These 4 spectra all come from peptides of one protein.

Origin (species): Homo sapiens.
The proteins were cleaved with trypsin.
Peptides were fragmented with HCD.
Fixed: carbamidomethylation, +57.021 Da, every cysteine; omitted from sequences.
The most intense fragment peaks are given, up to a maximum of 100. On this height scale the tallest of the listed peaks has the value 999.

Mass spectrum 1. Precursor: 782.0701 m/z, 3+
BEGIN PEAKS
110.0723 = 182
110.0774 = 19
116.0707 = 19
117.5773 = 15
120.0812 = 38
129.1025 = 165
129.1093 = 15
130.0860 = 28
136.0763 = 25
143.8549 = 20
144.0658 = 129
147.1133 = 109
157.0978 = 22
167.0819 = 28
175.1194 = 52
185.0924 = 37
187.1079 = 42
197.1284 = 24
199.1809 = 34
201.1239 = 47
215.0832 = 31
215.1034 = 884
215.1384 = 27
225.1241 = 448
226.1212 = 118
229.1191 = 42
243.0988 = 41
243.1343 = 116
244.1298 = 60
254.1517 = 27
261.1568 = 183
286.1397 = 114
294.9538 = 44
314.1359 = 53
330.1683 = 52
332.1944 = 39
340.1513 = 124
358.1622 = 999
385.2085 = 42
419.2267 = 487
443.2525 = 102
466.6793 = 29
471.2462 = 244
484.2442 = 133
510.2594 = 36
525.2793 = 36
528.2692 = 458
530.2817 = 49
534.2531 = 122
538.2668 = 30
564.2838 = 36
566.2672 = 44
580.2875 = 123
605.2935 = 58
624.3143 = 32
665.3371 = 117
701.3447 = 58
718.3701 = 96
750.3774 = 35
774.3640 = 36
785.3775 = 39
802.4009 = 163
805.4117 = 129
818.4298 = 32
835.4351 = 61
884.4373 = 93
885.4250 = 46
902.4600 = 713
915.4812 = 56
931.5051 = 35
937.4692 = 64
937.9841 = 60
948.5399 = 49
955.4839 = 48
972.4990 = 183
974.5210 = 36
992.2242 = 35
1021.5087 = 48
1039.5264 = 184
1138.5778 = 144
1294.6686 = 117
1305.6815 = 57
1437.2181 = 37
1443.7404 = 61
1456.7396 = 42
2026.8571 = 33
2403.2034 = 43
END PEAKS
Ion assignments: b3 at 358.1622, VD internal at 215.1034, y9 at 902.4600, y4 at 419.2267, b5 at 528.2692, b2-H2O at 225.1241, b4 at 471.2462, y10 at 1039.5264, y2 at 261.1568, imm H at 110.0723, y1-H2O at 129.1025, y11 at 1138.5778, PSLAD internal at 484.2442, b1 at 144.0658, y8 at 805.4117, b3-H2O at 340.1513, y5 at 534.2531, y13 at 1294.6686, b2 at 243.1343, DLG internal at 286.1397, y1 at 147.1133, a4 at 443.2525, y7 at 718.3701, y2-NH3 at 244.1298, y7-NH3 at 701.3447, y6 at 605.2935, b13 at 1305.6815, a3 at 330.1683, y10-H2O at 1021.5087, SL internal at 201.1239, y9-NH3 at 885.4250, VDLG internal at 385.2085, DL internal at 229.1191, VD-CO internal at 187.1079, y3 at 332.1944, PS internal at 185.0924, b5-H2O at 510.2594, y1-NH3 at 130.0860, PS-H2O internal at 167.0819, a2 at 215.1384, GV internal at 157.0978, a1 at 116.0707
Candidate: (+42.01)-TVDLGLTGNHGVVHPSLADSANK (0.99)

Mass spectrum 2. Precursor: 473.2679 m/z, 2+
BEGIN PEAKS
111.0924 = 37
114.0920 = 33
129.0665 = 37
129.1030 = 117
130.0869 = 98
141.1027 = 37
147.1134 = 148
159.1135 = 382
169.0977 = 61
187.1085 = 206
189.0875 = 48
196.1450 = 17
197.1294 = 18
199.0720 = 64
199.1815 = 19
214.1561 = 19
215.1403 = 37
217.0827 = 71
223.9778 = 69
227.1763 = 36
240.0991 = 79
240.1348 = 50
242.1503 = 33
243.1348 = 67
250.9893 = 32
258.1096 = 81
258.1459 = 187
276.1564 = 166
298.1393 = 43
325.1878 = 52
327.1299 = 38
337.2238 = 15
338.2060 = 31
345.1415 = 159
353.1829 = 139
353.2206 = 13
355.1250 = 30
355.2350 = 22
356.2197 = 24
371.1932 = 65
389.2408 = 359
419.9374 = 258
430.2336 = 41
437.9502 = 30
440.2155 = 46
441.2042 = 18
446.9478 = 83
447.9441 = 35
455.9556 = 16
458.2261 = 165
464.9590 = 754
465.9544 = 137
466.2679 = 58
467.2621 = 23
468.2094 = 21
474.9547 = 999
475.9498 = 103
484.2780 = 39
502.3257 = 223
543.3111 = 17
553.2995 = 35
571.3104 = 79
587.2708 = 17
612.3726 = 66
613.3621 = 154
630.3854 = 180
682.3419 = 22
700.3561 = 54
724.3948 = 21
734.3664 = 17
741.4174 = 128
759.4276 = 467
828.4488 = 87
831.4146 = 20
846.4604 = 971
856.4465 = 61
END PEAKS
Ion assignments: y7 at 846.4604, y6 at 759.4276, a2 at 159.1135, y3 at 389.2408, y4 at 502.3257, b2 at 187.1085, y2-H2O at 258.1459, y5 at 630.3854, y2 at 276.1564, SQ(+0.98)QI internal at 458.2261, SQ(+0.98)Q internal at 345.1415, y5-NH3 at 613.3621, y1 at 147.1134, y6-H2O at 741.4174, y1-H2O at 129.1030, y1-NH3 at 130.0869, y7-H2O at 828.4488, Q(+0.98)Q internal at 258.1096, SQ(+0.98) internal at 217.0827, LE internal at 243.1348, y5-H2O at 612.3726, Q(+0.98)QI internal at 371.1932, SQ(+0.98)-H2O internal at 199.0720, b2-H2O at 169.0977, SQ(+0.98)-CO internal at 189.0875, b3-H2O at 298.1393, Q(+0.98)QIL internal at 484.2780, SQ(+0.98)Q-H2O internal at 327.1299, LE-CO internal at 215.1403, IL internal at 227.1763, QI internal at 242.1503, ILE-H2O internal at 338.2060, ILE internal at 356.2197, QIL internal at 355.2350, IL-CO internal at 199.1815, QI-CO internal at 214.1561
Candidate: VSQ(+0.98)QILEK (0.99)

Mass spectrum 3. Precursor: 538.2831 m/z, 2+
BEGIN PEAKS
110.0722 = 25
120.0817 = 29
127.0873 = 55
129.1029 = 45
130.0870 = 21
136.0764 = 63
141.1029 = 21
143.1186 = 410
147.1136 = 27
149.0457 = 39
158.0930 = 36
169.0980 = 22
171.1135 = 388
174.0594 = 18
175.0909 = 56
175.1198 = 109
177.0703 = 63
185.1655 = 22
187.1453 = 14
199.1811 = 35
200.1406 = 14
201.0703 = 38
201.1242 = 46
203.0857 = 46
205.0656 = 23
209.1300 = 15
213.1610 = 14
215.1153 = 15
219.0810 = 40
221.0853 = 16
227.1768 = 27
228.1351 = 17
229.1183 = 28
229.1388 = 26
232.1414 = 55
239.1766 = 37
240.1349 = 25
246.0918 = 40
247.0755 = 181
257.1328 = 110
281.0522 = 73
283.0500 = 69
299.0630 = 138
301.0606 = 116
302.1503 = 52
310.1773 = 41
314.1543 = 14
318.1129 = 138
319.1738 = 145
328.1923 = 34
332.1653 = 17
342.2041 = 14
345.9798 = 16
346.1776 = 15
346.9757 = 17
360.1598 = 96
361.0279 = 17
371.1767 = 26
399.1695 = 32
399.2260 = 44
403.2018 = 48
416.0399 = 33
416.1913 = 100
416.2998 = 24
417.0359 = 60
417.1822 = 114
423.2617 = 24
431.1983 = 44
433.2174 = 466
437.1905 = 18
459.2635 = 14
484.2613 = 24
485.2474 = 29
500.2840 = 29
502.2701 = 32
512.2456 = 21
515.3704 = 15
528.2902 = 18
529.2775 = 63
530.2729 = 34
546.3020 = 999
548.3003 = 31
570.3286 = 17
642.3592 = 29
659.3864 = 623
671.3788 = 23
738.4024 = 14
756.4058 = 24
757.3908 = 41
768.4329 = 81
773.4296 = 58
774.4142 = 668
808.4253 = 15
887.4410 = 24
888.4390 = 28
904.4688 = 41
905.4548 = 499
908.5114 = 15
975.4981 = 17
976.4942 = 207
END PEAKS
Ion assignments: y5 at 546.3020, y7 at 774.4142, y6 at 659.3864, y8 at 905.4548, y4 at 433.2174, a2 at 143.1186, b2 at 171.1135, y9 at 976.4942, MN(+0.98) internal at 247.0755, y3 at 319.1738, AMN(+0.98) internal at 318.1129, b4 at 417.1822, y1 at 175.1198, y4-NH3 at 416.1913, MN(+0.98)I internal at 360.1598, precursor-H2O++ at 529.2775, AM-CO internal at 175.0909, y2 at 232.1414, N(+0.98)I-CO internal at 201.1242, AM internal at 203.0857, AMN(+0.98)I internal at 431.1983, b7 at 757.3908, MN(+0.98)-CO internal at 219.0810, y1-NH3 at 158.0930, IL-CO internal at 199.1811, b4-H2O at 399.1695, y6-NH3 at 642.3592, N(+0.98)I internal at 229.1183, IL internal at 227.1768, y8-H2O at 887.4410, y7-H2O at 756.4058, y5-H2O at 528.2902, LN internal at 228.1351, y2-NH3 at 215.1153, LN-CO internal at 200.1406, N(+0.98)IL internal at 342.2041
Candidate: VAMN(+0.98)ILNSGR (0.99)

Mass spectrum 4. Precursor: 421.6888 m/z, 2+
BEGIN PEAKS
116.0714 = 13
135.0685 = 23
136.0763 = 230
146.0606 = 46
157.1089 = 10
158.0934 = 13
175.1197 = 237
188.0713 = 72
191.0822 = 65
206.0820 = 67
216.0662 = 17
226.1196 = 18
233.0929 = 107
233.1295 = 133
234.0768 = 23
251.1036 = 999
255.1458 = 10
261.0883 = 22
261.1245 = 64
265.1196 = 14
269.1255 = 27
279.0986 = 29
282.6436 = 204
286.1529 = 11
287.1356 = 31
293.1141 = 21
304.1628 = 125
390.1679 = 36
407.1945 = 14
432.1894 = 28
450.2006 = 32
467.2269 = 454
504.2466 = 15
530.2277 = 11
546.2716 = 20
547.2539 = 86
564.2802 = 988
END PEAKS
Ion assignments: a2 at 251.1036, y4 at 564.2802, y3 at 467.2269, y1 at 175.1197, imm Y at 136.0763, y4++ at 282.6436, YP-CO internal at 233.1295, y2 at 304.1628, y4-NH3 at 547.2539, YP internal at 261.1245, PYE internal at 390.1679, y3-NH3 at 450.2006, y2-NH3 at 287.1356, b2 at 279.0986, b2-H2O at 261.0883, YE internal at 293.1141, y4-H2O at 546.2716, YE-CO internal at 265.1196, y1-NH3 at 158.0934, y2-H2O at 286.1529, y1-H2O at 157.1089
Candidate: DYPYER (0.95)

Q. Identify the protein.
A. Complex I assembly factor ACAD9, mitochondrial (ACAD9, Q9H845).

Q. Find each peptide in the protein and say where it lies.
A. VAMNILNSGR (295-304), DYPYER (409-414), TVDLGLTGNHGVVHPSLADSANK (478-500), VSQQILEK (601-608).

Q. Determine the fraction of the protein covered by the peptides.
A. 8% coverage, from 47 of 621 residues.